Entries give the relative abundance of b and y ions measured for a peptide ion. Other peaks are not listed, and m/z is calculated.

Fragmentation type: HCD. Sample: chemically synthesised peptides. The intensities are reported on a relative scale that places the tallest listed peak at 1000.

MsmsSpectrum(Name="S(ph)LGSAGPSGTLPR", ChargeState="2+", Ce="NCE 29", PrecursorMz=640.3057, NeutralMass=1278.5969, msms=[(175.119, 20, "y1+"), (272.172, 170, "y2+"), (281.090, 110, "b2+"), (338.111, 80, "b3+"), (364.208, 100, "y7++"), (385.256, 50, "y3+"), (392.719, 70, "y8++"), (425.143, 20, "b4+"), (428.238, 40, "y9++"), (471.754, 60, "y10++"), (486.303, 40, "y4+"), (500.265, 60, "y11++"), (543.325, 100, "y5+"), (630.357, 50, "y6+"), (727.410, 640, "y7+"), (784.431, 1000, "y8+"), (855.468, 430, "y9+"), (942.500, 510, "y10+"), (999.522, 220, "y11+")])

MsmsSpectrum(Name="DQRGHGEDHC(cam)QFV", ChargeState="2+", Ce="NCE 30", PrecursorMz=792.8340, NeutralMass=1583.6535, msms=[(265.155, 20, "y2+"), (393.213, 40, "y3+"), (400.194, 40, "b3+"), (457.215, 40, "b4+"), (516.716, 160, "b9++"), (553.244, 80, "y4+"), (594.274, 140, "b5+"), (596.731, 380, "b10++"), (660.760, 1000, "b11++"), (671.291, 40, "y11++"), (690.303, 180, "y5+"), (734.295, 620, "b12++"), (735.321, 480, "y12++"), (780.338, 220, "b7+"), (805.330, 80, "y6+"), (895.365, 460, "b8+"), (991.394, 80, "y8+"), (1032.424, 220, "b9+"), (1128.453, 40, "y9+"), (1192.455, 40, "b10+")])

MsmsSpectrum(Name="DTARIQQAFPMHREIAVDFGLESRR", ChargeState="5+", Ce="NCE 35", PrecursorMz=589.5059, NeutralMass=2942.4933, msms=[(175.119, 406, "y1+"), (209.630, 81, "y3++"), (217.082, 216, "b2+"), (343.185, 54, "b6++"), (407.214, 108, "b7++"), (432.738, 648, "y7++"), (442.733, 27, "b8++"), (444.220, 81, "b4+"), (490.251, 54, "y8++"), (547.295, 27, "y4+"), (557.304, 108, "b5+"), (562.301, 108, "y14+++"), (575.304, 54, "y10++"), (605.981, 108, "y15+++"), (638.332, 1000, "y16+++"), (685.363, 162, "b6+"), (687.355, 270, "y17+++"), (696.367, 54, "y12++"), (711.034, 135, "y18+++"), (717.400, 54, "y6+"), (753.720, 27, "y19+++"), (813.421, 54, "b7+"), (884.458, 108, "b8+"), (933.476, 27, "b16++")])

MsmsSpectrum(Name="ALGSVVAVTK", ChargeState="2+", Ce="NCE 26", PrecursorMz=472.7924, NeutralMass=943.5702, msms=[(147.113, 10, "y1+"), (185.128, 230, "b2+"), (242.150, 40, "b3+"), (248.160, 40, "y2+"), (329.182, 20, "b4+"), (347.229, 20, "y3+"), (418.266, 50, "y4+"), (437.274, 30, "y9++"), (517.334, 100, "y5+"), (616.403, 80, "y6+"), (703.435, 90, "y7+"), (760.456, 1000, "y8+"), (873.540, 20, "y9+")])

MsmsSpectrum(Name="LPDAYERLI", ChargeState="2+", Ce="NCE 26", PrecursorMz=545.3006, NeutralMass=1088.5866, msms=[(132.102, 10, "y1+"), (211.144, 50, "b2+"), (326.171, 30, "b3+"), (397.208, 30, "b4+"), (401.287, 20, "y3+"), (423.211, 40, "b7++"), (479.753, 50, "b8++"), (488.759, 1000, "y8++"), (530.330, 60, "y4+"), (693.393, 90, "y5+"), (764.430, 120, "y6+"), (879.457, 280, "y7+"), (958.499, 10, "b8+"), (976.510, 140, "y8+")])

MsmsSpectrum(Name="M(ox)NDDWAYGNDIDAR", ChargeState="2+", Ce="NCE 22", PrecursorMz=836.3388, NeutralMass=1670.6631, msms=[(246.156, 222, "y2+"), (262.086, 167, "b2+"), (361.183, 222, "y3+"), (377.113, 167, "b3+"), (474.267, 56, "y4+"), (492.139, 278, "b4+"), (589.294, 111, "y5+"), (678.219, 333, "b5+"), (703.337, 111, "y6+"), (749.256, 389, "b6+"), (760.358, 1000, "y7+"), (912.319, 278, "b7+"), (923.422, 944, "y8+"), (994.459, 722, "y9+"), (1180.538, 222, "y10+"), (1295.565, 167, "y11+"), (1311.495, 56, "b11+"), (1410.592, 56, "y12+")])

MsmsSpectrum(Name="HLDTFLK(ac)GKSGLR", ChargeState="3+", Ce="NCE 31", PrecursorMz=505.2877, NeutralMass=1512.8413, msms=[(175.119, 90, "y1+"), (251.150, 380, "b2+"), (280.679, 30, "y5++"), (309.190, 70, "y6++"), (345.224, 90, "y3+"), (366.177, 60, "b3+"), (394.243, 250, "y7++"), (432.257, 390, "y4+"), (450.785, 150, "y8++"), (467.225, 110, "b4+"), (524.319, 150, "y9++"), (560.352, 140, "y5+"), (574.843, 230, "y10++"), (585.319, 10, "b10++"), (614.293, 270, "b5+"), (617.373, 1000, "y6+"), (632.356, 680, "y11++"), (688.898, 470, "y12++"), (727.377, 200, "b6+"), (787.478, 450, "y7+"), (897.483, 50, "b7+"), (900.562, 150, "y8+"), (954.504, 30, "b8+"), (1047.631, 50, "y9+"), (1148.679, 10, "y10+")])

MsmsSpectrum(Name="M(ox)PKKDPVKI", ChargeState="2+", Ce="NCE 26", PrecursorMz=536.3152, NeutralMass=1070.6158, msms=[(245.095, 50, "b2+"), (260.197, 320, "y2+"), (373.190, 20, "b3+"), (406.720, 50, "b7++"), (414.271, 110, "y7++"), (456.318, 450, "y4+"), (462.797, 20, "y8++"), (470.768, 1000, "b8++"), (501.285, 20, "b4+"), (571.345, 20, "y5+"), (616.312, 510, "b5+"), (699.440, 50, "y6+"), (812.433, 400, "b7+"), (827.535, 70, "y7+"), (924.588, 30, "y8+")])

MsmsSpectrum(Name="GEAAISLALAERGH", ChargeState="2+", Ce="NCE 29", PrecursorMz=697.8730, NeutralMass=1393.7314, msms=[(156.077, 120, "y1+"), (187.071, 230, "b2+"), (213.098, 70, "y2+"), (258.108, 720, "b3+"), (329.146, 1000, "b4+"), (369.199, 120, "y3+"), (377.204, 10, "y7++"), (433.746, 30, "y8++"), (442.230, 190, "b5+"), (477.262, 100, "y9++"), (498.242, 170, "y4+"), (529.262, 130, "b6+"), (533.804, 140, "y10++"), (569.279, 400, "y5+"), (604.841, 110, "y12++"), (642.346, 40, "b7+"), (682.363, 410, "y6+"), (713.383, 50, "b8+"), (753.400, 570, "y7+"), (826.467, 20, "b9+"), (866.484, 250, "y8+"), (953.516, 860, "y9+"), (1066.600, 210, "y10+"), (1137.637, 50, "y11+"), (1182.648, 30, "b12+"), (1208.675, 20, "y12+"), (1239.669, 40, "b13+")])